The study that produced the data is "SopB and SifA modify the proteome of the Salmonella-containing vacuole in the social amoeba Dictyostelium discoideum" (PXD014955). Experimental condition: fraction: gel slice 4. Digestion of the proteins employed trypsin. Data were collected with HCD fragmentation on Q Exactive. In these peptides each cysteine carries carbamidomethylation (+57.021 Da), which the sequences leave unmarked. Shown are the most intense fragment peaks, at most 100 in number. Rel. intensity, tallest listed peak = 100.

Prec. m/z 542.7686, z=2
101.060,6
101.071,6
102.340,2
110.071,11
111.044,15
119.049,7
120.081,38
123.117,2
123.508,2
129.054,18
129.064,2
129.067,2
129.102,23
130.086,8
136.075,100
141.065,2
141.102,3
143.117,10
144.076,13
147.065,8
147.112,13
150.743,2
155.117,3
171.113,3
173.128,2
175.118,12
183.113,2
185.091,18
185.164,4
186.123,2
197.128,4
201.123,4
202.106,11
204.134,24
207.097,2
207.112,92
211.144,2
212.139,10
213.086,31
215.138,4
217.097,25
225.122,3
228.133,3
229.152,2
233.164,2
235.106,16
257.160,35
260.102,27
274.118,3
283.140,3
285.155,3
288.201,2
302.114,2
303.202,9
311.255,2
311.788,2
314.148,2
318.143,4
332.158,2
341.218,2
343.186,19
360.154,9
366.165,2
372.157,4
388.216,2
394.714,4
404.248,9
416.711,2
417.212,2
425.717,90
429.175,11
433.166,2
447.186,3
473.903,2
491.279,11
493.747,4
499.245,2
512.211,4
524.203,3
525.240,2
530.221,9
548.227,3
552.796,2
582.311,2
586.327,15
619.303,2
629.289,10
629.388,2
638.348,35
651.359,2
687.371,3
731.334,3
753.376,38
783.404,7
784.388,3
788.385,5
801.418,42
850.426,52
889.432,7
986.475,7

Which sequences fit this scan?
AYPDFSTVGK (confidence 99%)

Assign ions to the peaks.
immonium Y: 136.075
a(2): 207.112
y(8)++: 425.717
y(8): 850.426
y(7): 753.376
immonium F: 120.081
y(6): 638.348
internal PD: 213.086
b(2)-H2O: 217.097
y(2): 204.134
y(1)-H2O: 129.102
internal PD-CO: 185.091
b(2): 235.106
y(1): 147.112
b(4)-H2O: 429.175
y(5): 491.279
y(3): 303.202
internal PDF: 360.154
y(4): 404.248
y(1)-NH3: 130.086
internal TV: 201.123
b(4): 447.186
y(2)-H2O: 186.123
internal TV-CO: 173.128
b(3): 332.158
y(8)-H2O++: 416.711
b(3)-H2O: 314.148
internal TV-H2O: 183.113